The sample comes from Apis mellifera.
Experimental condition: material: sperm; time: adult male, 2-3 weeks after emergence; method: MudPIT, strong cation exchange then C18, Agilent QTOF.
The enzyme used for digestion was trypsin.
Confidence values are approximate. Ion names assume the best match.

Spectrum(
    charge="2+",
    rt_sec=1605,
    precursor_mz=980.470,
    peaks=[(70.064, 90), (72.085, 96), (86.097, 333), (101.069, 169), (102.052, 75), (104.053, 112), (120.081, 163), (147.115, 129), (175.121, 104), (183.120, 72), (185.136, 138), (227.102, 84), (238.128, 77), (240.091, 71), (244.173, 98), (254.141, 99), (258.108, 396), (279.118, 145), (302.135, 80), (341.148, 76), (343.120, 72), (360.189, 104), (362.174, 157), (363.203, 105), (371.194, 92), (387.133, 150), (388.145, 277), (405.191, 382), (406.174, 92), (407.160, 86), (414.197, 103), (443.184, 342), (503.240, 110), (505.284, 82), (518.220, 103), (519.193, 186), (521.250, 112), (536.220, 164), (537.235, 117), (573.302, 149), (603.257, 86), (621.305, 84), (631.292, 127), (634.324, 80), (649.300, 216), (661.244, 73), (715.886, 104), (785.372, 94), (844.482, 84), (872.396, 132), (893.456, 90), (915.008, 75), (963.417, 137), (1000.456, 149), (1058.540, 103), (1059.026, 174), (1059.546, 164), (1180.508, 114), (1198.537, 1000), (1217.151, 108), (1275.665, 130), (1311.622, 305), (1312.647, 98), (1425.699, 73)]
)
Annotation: 147.12 -> y1+, 785.37 -> y7+, 872.40 -> y8+, 1000.46 -> y10+, 1198.54 -> y12+, 1311.62 -> y13+, 258.11 -> b2+, 405.19 -> b3+, 536.22 -> b4+, 649.30 -> b5+, 1180.51 -> y12-H2O+, 240.09 -> b2-H2O+, 388.15 -> b3-NH3+, 518.22 -> b4-H2O+, 519.19 -> b4-NH3+, 631.29 -> b5-H2O+, 101.07 -> a1+, 621.31 -> a5+, 279.12 -> internal-FM, 414.20 -> internal-PTGAS, 505.28 -> internal-FMIL, 521.25 -> internal-EFMI, 70.06 -> imm P, 86.10 -> imm L/I, 104.05 -> imm M, 120.08 -> imm F, 1312.65 -> y13+ isotope
Best candidate: QEFMILPTGASSFSDAMK - 90%
Mods: none
Chemical formula: C86H134N20O28S2
Matched intensity: 57%
Bond coverage: 9 of 17
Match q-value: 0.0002
Taxon: Apis mellifera
Residues the ladder does not order: Q1-E2, P7-T8, G9-A10, S12-M17